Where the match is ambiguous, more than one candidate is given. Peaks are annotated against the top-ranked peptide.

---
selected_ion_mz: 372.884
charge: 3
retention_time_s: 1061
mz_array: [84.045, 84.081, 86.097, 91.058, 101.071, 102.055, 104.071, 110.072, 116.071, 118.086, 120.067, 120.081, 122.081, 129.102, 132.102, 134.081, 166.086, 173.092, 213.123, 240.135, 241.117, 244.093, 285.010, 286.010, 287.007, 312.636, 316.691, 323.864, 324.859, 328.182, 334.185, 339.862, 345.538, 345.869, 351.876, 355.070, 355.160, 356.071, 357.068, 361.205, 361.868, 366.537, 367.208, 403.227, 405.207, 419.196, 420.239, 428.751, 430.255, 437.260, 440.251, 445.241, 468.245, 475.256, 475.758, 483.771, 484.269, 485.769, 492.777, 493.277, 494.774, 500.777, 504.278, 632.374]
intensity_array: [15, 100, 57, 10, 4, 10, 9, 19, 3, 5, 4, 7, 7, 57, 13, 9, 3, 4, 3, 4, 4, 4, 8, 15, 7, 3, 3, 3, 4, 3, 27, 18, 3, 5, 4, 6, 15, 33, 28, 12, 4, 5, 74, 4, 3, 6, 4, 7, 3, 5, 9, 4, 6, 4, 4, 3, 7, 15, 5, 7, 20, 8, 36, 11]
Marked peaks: 118.086 y(1)+, 403.227 y(3)+, 504.278 y(4)+, 632.374 y(5)+, 316.691 y(5)++, 430.255 y(7)++, 494.774 y(8)++, 485.769 y(8)-H2O++, 240.135 b(2)-H2O+, 241.117 b(2)-NH3+, 355.160 b(3)-NH3+, 468.245 b(4)-NH3+, 367.208 precursor-NH3+++, 84.045 imm(E-H2O), 84.081 imm(K-NH3), 86.097 imm(L/I), 102.055 imm(E)
Putative IDs:
1) KENIKTREV, 99%
Mods: none; Chemical formula: C47H85N15O16; Bond coverage: 6 of 8; Measured neutral mass: 1115.630 Da

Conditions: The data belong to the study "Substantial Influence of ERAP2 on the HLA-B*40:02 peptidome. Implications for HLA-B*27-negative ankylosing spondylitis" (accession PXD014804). Source organism: Homo sapiens. The sample: strain: HMy2.C1R transfected with HLA-B*40:02; material: B lymphoblastoid cells; extract: HLA class I-bound peptides (W6/32 immunoaffinity, acid elution). Data were acquired on peptides that had not been treated with a protease. Peptides were fragmented with HCD and the spectra were recorded on Q Exactive.